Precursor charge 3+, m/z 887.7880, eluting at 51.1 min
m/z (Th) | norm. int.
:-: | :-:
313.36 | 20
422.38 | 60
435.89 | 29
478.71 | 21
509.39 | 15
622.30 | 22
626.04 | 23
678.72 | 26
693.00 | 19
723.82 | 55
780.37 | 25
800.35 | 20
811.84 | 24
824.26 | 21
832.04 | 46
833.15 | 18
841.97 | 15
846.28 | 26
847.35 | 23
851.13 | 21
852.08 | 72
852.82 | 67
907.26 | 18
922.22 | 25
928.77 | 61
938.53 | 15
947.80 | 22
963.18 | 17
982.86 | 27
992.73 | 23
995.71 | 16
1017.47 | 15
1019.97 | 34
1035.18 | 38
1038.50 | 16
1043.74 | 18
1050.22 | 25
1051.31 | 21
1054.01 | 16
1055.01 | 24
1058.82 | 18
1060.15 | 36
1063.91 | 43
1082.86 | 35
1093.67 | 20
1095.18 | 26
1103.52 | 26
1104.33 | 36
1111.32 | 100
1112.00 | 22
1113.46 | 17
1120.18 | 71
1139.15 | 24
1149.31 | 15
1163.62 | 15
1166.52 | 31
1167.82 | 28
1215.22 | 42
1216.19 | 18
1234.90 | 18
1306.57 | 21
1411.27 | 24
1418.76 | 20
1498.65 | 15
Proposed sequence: DVLM[Oxidation]TQTPLSLPVSLGD[Carbamidomethyl]QASISC[Carbamidomethyl]R
P(correct): 70%
Precursor neutral mass: 2660.342 Da
Matched peaks: 622.30 = y5; 693.00 = y6; 723.82 = y13²⁺; 780.37 = y14²⁺; 824.26 = y15²⁺; 928.77 = y17²⁺; 1043.74 = y19²⁺; 1050.22 = y9; 1051.31 = y9 M+1; 1055.01 = b20-H2O²⁺; 1063.91 = b20²⁺; 1111.32 = b21-H2O²⁺; 1120.18 = b21²⁺; 1167.82 = y21²⁺; 1215.22 = b11 or y22-H2O²⁺; 1234.90 = b23-H2O²⁺; 1498.65 = b14

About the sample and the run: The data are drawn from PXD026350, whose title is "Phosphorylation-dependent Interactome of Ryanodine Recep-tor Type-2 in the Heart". The sample was sourced from Mus musculus. Conditions of this sample: material: heart ventricle lysate. Protease: trypsin. Instrument and fragmentation method: LTQ Orbitrap Discovery, CID. Expect fragment mass errors of up to 0.5 m/z.